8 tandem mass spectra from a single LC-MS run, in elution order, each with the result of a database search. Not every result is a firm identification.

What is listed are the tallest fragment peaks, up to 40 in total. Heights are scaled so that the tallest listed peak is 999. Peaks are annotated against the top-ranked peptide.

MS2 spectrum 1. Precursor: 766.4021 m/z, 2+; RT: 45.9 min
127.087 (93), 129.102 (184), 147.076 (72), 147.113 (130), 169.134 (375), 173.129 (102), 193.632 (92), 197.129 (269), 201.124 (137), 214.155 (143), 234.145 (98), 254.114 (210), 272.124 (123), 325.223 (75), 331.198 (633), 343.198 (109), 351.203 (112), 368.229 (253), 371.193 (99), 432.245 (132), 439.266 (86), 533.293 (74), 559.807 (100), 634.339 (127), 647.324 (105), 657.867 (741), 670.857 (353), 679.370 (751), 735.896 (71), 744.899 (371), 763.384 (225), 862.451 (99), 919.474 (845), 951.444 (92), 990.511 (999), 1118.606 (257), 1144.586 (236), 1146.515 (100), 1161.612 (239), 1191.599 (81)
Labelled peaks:
ion	m/z
y1	147.113
y2	234.145
y3	331.198
y4	432.245
y5	533.293
y6	634.339
y7	763.384
y8	862.451
y9	919.474
y10	990.511
y11	1118.606
y11^2	559.807
y13^2	657.867
y1-H2O	129.102
PV-CO internal	169.134
PV internal	197.129
PVK internal	325.223
Peptide candidates:
  [+43.0058]-SSPVKAGVETTTPSK (0.60)
  SSPVK[+43.0058]AGVETTTPSK (0.40)

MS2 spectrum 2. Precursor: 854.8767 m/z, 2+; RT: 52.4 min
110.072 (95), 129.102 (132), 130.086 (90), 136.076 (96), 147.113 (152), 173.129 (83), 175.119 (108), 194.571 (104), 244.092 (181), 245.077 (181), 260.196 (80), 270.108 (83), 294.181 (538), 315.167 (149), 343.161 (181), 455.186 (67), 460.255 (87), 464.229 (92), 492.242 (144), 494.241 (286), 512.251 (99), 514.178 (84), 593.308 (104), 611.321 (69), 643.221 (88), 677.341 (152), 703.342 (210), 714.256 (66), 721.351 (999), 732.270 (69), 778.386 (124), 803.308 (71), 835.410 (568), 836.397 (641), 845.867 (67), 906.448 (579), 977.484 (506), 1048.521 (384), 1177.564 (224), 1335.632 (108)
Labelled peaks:
ion	m/z
y1	175.119
y4	464.229
y7	677.341
y8	778.386
y9	835.410
y10	906.448
y11	977.484
y12	1048.521
y13	1177.564
y15	1335.632
b2	245.077
b7	732.270
b8	803.308
b5-H2O	514.178
b6-H2O	643.221
b7-H2O	714.256
prec-H2O^2	845.867
TGGV internal	315.167
EAAA internal	343.161
Peptide candidates:
  N[+0.9840]EEGTEAAAGTGGVMTGR (0.99)
Mass error: +1.1 ppm; Taxon: Homo sapiens

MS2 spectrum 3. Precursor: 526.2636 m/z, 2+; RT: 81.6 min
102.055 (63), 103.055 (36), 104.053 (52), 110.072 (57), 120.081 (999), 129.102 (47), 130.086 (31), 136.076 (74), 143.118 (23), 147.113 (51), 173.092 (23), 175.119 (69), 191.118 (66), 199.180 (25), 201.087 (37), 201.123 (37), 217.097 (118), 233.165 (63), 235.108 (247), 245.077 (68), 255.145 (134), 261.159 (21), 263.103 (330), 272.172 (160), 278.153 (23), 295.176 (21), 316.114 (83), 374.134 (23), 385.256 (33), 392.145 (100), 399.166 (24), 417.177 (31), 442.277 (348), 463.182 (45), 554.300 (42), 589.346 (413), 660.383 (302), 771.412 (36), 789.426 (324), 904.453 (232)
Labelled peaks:
ion	m/z
y1	175.119
y2	272.172
y3	385.256
y4	442.277
y5	589.346
y5^2	295.176
y6	660.383
y7	789.426
y8	904.453
b2	263.103
b3	392.145
b4	463.182
y2-NH3	255.145
b3-H2O	374.134
a2	235.108
Q[+0.9840]A-CO internal	173.092
Q[+0.9840]A internal	201.087
DQ[+0.9840] internal	245.077
DQ[+0.9840]A internal	316.114
immonium F	120.081
Peptide candidates:
  FDQ[+0.9840]AFGLPR (0.99)
Mass error: -0.8 ppm; Taxon: Homo sapiens

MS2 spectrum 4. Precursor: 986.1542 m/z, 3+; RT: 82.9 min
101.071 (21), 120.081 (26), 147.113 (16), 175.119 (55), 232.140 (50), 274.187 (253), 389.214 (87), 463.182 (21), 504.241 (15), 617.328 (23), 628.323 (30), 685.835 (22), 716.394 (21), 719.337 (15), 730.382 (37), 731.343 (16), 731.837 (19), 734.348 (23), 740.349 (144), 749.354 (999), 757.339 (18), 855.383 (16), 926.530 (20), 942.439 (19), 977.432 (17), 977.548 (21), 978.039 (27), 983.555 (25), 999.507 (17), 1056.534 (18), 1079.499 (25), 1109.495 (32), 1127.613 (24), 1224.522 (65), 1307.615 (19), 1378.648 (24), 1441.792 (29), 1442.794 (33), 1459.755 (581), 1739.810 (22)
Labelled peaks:
ion	m/z
y1	175.119
y2	274.187
y3	389.214
y4	504.241
y5	617.328
y6	716.394
y8	926.530
y9	983.555
y11	1127.613
y14	1459.755
y14^2	730.382
b14^2	749.354
b14-H2O^2	740.349
immonium Q	101.071
immonium F	120.081
Peptide candidates:
  [+42.0106]-LGC[+57.0215]GWAMLAPGNARFGQGSGPIVLDDVR (0.90)
Mass error: -2.6 ppm; Taxon: Homo sapiens

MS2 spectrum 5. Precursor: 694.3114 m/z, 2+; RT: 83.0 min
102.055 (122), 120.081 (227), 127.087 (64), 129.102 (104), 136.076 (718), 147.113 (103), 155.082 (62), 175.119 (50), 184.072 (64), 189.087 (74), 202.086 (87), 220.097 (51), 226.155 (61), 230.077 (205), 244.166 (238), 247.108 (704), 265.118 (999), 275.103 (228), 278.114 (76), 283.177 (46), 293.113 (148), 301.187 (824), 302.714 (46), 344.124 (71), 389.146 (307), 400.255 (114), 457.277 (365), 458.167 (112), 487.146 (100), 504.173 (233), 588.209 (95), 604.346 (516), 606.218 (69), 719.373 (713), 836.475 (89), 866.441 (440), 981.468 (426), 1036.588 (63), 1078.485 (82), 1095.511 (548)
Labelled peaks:
ion	m/z
y1	147.113
y2	244.166
y3	301.187
y4	400.255
y5	457.277
y6	604.346
y7	719.373
y8	866.441
y9	981.468
y10	1095.511
b2	293.113
y1-H2O	129.102
y2-H2O	226.155
y3-H2O	283.177
y10-NH3	1078.485
b2-H2O	275.103
b3-H2O	389.146
b4-H2O	504.173
a1	102.055
a2	265.118
GP-CO internal	127.087
GP internal	155.082
ND internal	230.077
YN internal	278.114
immonium F	120.081
immonium Y	136.076
Peptide candidates:
  EYNDFDFGVGPK (0.99)
Mass error: -0.7 ppm; Taxon: Homo sapiens

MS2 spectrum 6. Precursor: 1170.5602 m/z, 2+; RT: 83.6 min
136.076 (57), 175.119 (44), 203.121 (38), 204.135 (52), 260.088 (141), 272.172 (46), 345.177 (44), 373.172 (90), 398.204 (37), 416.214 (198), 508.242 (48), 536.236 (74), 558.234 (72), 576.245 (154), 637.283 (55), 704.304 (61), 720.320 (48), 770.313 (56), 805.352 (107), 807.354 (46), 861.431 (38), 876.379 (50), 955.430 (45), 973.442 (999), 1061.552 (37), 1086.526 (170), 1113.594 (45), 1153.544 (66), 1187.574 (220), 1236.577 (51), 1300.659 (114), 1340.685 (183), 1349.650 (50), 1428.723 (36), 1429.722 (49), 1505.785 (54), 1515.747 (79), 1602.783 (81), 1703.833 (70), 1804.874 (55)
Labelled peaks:
ion	m/z
y2	204.135
y4	416.214
y5	576.245
y6	704.304
y7	805.352
y9	973.442
y10	1086.526
y11	1187.574
y12	1300.659
y13	1428.723
y14	1515.747
y15	1602.783
y16	1703.833
y17	1804.874
b3	260.088
b4	373.172
b5	536.236
b6	637.283
b11	1153.544
y4-H2O	398.204
y5-H2O	558.234
y9-H2O	955.430
b7-H2O	720.320
b8-H2O	807.354
b12-H2O	1236.577
b13-H2O	1349.650
a4	345.177
a5	508.242
immonium Y	136.076
y13 iso1	1429.722
Peptide candidates:
  SGDLYTTSSQLTLPATQC[+57.0215]PDGK (0.99)
Mass error: +4.6 ppm

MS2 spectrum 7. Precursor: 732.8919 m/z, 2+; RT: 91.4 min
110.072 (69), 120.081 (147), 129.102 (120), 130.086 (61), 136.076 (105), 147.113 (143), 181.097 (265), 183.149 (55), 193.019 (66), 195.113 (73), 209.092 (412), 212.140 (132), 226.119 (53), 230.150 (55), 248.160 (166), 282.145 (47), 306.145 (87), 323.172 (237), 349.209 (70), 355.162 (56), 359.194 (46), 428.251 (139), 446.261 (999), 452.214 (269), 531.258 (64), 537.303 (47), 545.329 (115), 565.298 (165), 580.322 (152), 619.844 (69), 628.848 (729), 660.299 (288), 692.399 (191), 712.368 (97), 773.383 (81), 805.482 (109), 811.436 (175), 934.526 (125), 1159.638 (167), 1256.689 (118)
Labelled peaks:
ion	m/z
y1	147.113
y2	248.160
y3	349.209
y4	446.261
y5	545.329
y6	692.399
y7	805.482
y8	934.526
y10	1159.638
y10^2	580.322
y11	1256.689
y11^2	628.848
b2	209.092
b3	306.145
b5	531.258
b6	660.299
b7	773.383
y1-H2O	129.102
y1-NH3	130.086
y2-H2O	230.150
y4-H2O	428.251
y11-H2O^2	619.844
a2	181.097
PP internal	195.113
PQ internal	226.119
PPQ internal	323.172
PQE internal	355.162
PPQE internal	452.214
PPQEI internal	565.298
PPQEIF internal	712.368
immonium F	120.081
Peptide candidates:
  [-17.0265]-QPPPQEIFVPTTK (0.99)
Mass error: +2.2 ppm; Taxon: Homo sapiens

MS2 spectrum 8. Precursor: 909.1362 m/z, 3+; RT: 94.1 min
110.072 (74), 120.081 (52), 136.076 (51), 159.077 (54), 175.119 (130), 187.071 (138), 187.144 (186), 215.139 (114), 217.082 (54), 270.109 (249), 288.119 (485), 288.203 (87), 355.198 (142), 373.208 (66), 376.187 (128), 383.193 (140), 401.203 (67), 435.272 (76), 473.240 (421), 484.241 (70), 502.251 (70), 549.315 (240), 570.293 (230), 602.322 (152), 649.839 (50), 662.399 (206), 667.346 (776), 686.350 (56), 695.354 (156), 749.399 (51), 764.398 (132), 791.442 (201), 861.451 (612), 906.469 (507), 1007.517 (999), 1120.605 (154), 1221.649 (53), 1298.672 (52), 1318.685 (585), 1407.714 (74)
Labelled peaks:
ion	m/z
y1	175.119
y2	288.203
y3	435.272
y4	549.315
y5	662.399
y6	791.442
y7	906.469
y8	1007.517
y9	1120.605
y10	1221.649
y12	1407.714
b11	1318.685
y10-H2O^2	602.322
AD-CO internal	159.077
AD internal	187.071
TL-CO internal	187.144
TL internal	215.139
DT internal	217.082
ADT-H2O internal	270.109
ADT internal	288.119
ADTL internal	401.203
immonium F	120.081
immonium Y	136.076
Peptide candidates:
  [+42.0106]-AYMNKVELQAKADTLTDEINFLR (0.99)
Mass error: +2.8 ppm

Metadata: The biological material was derived from Homo sapiens. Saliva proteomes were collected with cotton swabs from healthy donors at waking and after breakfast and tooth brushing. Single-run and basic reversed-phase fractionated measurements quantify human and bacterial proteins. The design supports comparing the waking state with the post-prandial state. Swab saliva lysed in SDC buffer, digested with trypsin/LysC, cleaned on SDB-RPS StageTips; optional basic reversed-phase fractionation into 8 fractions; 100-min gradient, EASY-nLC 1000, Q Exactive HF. Recorded for this sample: material: saliva; clinical group: healthy; fraction: 5. Ion dissociation was performed by HCD.